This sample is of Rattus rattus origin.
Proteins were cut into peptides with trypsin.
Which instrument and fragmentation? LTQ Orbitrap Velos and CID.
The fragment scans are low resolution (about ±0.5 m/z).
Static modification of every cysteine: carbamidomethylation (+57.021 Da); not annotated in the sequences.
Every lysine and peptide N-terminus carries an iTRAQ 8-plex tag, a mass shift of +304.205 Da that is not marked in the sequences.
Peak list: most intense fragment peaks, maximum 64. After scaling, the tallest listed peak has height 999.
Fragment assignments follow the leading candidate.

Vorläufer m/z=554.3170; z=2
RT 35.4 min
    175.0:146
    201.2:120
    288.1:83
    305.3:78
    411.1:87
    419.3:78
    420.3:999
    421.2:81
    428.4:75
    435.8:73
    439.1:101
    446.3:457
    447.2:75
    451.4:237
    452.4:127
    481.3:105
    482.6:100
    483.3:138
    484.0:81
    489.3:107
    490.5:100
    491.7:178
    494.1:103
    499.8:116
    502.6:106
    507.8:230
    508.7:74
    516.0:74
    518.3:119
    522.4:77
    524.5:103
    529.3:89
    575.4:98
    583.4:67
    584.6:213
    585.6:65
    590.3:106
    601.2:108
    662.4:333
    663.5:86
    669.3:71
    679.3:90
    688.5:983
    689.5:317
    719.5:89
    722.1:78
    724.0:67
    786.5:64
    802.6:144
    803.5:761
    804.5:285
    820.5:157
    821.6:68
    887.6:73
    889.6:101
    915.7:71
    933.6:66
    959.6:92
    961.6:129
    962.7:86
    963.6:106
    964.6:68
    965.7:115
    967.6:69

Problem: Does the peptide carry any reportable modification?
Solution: The answer is no.

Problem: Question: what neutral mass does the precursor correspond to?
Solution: The calculation (m/z − 1.00728) × 2 returns 1106.619 Da.

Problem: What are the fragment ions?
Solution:
y1 +R	175.0
y4 +GTI	446.3
y5 +E	575.4
y6 +L	688.5
b1 +D	420.3
b3 +LE	662.4
b4 +G	719.5
b5 +T	820.5
b6 +I	933.6
y4-18	428.4
b6-18	915.7
y2 or y5(2+)	288.1
b1 13C	421.2
y4 13C	447.2
b3 13C	663.5
y6 13C	689.5
b5 13C	821.6

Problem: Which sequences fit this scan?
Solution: DLEGTIR, probability 0.99

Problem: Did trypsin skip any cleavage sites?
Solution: No site was missed.

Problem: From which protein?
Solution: Protein Niban 1 (Niban1, Q9ESN0, Rattus norvegicus), residues 303 to 309.

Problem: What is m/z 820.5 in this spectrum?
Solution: For m/z 820.5, the assignment is b5: the first 5 residues (DLEGT), charge 1+.

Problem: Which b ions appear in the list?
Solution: b1, b3, b4, b5 and b6.